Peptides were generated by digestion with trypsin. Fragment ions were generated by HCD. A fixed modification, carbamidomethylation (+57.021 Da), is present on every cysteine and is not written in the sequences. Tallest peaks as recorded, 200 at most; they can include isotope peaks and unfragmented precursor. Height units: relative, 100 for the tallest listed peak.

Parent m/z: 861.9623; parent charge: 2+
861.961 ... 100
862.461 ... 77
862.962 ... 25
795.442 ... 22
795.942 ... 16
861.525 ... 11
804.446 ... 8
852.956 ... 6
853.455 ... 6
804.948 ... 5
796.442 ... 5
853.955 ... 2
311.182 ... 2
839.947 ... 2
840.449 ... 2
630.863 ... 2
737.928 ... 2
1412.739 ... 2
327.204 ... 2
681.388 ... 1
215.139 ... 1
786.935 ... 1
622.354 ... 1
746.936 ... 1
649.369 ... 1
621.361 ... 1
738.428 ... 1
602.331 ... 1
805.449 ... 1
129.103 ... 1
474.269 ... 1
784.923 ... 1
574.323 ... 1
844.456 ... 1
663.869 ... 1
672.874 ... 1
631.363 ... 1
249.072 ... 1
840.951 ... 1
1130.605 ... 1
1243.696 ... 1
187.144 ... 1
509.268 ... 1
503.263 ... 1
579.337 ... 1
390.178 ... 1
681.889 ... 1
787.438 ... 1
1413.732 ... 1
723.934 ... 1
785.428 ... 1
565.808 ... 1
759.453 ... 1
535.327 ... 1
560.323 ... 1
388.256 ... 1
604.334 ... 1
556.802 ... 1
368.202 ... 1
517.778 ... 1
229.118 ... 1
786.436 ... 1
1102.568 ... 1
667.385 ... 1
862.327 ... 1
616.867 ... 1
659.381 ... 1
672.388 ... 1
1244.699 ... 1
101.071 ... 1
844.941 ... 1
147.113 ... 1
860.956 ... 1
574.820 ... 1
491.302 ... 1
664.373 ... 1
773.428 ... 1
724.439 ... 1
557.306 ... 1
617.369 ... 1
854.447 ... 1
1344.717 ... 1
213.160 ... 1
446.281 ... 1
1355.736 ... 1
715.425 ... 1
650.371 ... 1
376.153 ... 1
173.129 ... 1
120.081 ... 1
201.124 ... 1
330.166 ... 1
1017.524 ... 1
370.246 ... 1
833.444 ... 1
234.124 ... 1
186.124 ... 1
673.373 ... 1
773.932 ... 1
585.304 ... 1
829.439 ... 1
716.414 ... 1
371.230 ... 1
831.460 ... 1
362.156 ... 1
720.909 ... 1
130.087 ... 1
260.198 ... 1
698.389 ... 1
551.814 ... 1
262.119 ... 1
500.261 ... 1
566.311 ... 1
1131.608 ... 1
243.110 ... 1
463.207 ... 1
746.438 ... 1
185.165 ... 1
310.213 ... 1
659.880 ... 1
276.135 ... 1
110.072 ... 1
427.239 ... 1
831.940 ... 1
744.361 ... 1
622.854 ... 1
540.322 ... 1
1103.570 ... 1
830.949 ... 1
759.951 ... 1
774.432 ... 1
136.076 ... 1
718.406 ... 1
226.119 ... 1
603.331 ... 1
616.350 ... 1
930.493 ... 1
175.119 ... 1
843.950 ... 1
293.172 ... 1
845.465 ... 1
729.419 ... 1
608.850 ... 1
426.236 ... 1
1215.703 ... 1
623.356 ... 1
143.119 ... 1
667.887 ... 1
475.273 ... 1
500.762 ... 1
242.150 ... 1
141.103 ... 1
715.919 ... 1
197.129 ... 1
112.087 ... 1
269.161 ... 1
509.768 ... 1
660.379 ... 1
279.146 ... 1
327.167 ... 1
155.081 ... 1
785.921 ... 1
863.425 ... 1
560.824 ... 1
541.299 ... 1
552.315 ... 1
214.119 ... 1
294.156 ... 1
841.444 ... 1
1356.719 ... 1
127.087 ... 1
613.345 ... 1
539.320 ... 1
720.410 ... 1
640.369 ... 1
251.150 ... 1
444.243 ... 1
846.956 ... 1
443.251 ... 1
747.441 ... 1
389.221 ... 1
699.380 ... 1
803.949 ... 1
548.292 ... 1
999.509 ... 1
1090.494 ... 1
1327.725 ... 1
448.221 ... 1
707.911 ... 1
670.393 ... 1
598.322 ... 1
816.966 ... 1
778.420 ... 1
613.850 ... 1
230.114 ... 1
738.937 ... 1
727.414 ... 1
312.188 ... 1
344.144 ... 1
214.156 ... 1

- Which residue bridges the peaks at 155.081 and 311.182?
  That is a gap of 156.101, so it matches arginine (R) (residue mass 156.101).

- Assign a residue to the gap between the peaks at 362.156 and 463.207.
  The interval measures 101.051 and matches threonine (T), residue mass 101.048.

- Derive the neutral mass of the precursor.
  First m/z − 1.00728, then × 2: 1721.910 Da.

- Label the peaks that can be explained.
  y2 (249.072), y3 (362.156), y4 (463.207), y10 (1102.568), y12 (1355.736), y13 (1412.739), y14++ (784.923), y15++ (833.444), b2 (155.081), b3 (311.182), b4 (368.202), b6 (621.361), b7 (718.406), b9++ (474.269), b10++ (517.778), b11++ (574.323), b12++ (630.863), b13++ (681.388), b14++ (737.928), b15++ (795.442), y3-H2O (344.144), b3-H2O (293.172), b3-NH3 (294.156), b6-NH3 (604.334), b8-NH3 (829.439), b9-NH3 (930.493), b10-NH3 (1017.524), b10-NH3++ (509.268), b11-NH3 (1130.605), b11-NH3++ (565.808), b12-NH3 (1243.696), b12-NH3++ (622.354), b13-H2O++ (672.388), b13-NH3++ (672.874), b14-NH3++ (729.419), b15-NH3++ (786.935), a2 (127.087), precursor-H2O++ (852.956), precursor++ (861.961), int(SL-CO) (173.129), int(LT-CO) (187.144), int(LT-H2O) (197.129), int(SL) (201.124), int(LT) (215.139), int(PQ) (226.119), int(LD) (229.118), int(QT) (230.114), int(PQT) (327.167), int(TLD) (330.166), int(LTLD) (443.251), int(PQTSLL) (640.369), Imm-Q (101.071), Imm-R-NH3 (112.087), b3 isotope (312.188), b10-NH3++ isotope (509.768), b11-NH3++ isotope (566.311), b11++ isotope (574.820), b12-NH3++ isotope (622.854), b12-NH3++ 2nd isotope (623.356), b12++ isotope (631.363), b13-NH3++ isotope (673.373), b13++ isotope (681.889), b14++ isotope (738.428), y14++ isotope (785.428), b15-NH3++ isotope (787.438), b15++ isotope (795.942), b15++ 2nd isotope (796.442), precursor-H2O++ isotope (853.455), precursor-H2O++ 2nd isotope (853.955), precursor++ isotope (862.461), precursor++ 2nd isotope (862.962), y10 isotope (1103.570), b11-NH3 isotope (1131.608), b12-NH3 isotope (1244.699), y13 isotope (1413.732)

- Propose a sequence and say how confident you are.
  GPRGPRPQTSLLTLDD - high, 99%

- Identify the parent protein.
  Gag-Pol polyprotein (A0A240FAT1, Mus musculus), residues 522 to 537; number of other genes with the same peptide: 11.

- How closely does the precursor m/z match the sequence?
  That is an error of +2.3 ppm, since the calculated m/z is 861.9603.

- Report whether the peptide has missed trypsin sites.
  1 in total, after R3.

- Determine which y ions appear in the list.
  y2, y3, y4, y10, y12, y13, y14 and y15.